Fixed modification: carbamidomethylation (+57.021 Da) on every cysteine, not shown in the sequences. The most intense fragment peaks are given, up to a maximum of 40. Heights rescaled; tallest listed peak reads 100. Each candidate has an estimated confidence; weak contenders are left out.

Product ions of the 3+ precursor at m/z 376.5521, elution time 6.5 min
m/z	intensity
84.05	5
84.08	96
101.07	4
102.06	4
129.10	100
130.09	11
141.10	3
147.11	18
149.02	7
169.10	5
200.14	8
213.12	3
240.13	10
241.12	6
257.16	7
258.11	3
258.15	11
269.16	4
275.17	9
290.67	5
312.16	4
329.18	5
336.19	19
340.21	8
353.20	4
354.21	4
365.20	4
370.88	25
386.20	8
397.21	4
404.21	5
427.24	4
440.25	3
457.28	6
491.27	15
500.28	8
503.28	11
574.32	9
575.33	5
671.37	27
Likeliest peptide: KEAKPAVEQK, probability 0.99
Modifications: none | Chemical formula: C49H86N14O16 | Explained intensity: 93%
Explained peaks: 147.11 is y1, 275.17 is y2, 404.21 is y3, 503.28 is y4, 574.32 is y5, 671.37 is y6, 336.19 is y6++, 500.28 is y9++, 258.15 is b2, 329.18 is b3, 457.28 is b4, 427.24 is b8++, 491.27 is b9++, 129.10 is y1-H2O, 130.09 is y1-NH3, 257.16 is y2-H2O, 386.20 is y3-H2O, 240.13 is b2-H2O, 241.12 is b2-NH3, 312.16 is b3-NH3, 440.25 is b4-NH3, 269.16 is b5-NH3++, 354.21 is b7-NH3++, 370.88 is precursor-NH3+++, 141.10 is internal PA-CO, 169.10 is internal PA, 200.14 is internal AK, 258.11 is internal EQ, 397.21 is internal PAVE, 84.05 is E-H2O immonium, 84.08 is K-NH3 immonium, 101.07 is Q immonium, 102.06 is E immonium

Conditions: Proteins were cut into peptides with trypsin.